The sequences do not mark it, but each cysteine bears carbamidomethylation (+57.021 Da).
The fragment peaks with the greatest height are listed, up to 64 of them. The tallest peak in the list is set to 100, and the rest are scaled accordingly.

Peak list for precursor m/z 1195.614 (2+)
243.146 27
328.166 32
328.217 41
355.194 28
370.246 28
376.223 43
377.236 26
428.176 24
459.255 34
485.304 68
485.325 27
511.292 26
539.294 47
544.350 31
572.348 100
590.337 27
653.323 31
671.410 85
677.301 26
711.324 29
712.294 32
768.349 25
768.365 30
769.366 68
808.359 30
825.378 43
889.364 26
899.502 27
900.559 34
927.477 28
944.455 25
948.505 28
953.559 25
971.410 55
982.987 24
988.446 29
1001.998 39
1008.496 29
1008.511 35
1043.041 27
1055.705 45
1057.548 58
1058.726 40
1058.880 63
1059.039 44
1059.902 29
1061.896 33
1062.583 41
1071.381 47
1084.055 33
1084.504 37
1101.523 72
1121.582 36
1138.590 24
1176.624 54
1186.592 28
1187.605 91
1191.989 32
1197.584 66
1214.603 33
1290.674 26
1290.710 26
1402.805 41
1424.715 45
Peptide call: LYVYNDGYLLNYDLSVLQKP (prob. 99%)
PTMs: none | Elemental formula: C113H168N24O33 | Theoretical neutral mass: 2389.2206 Da | Cleavages seen: 13 of 19 | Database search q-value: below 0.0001 | Organism: Homo sapiens | Observed mass: 2389.213 Da | Peptide ends: one end was not made by the enzyme | Stretches of unproven order: L1-Y2, D13-L14, S15-V16, L17-P20
Explained peaks:
355.194	y3-NH3
370.246	int(LQK)
376.223	b3
485.304	y4
511.292	a4
539.294	b4
653.323	b5
671.410	y6
768.349	b6
808.359	b7-NH3
825.378	b7
899.502	y8
971.410	b8-NH3
988.446	b8
1057.548	y18^2
1062.583	y9
1084.504	b9-NH3
1101.523	b9
1176.624	y10
1186.592	precursor-H2O^2
1197.584	b10-NH3
1214.603	b10
1402.805	y12

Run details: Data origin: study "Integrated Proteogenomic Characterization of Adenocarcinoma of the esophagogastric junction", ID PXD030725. The material is from Homo sapiens. Cleaved with trypsin. Instrument: autoflex.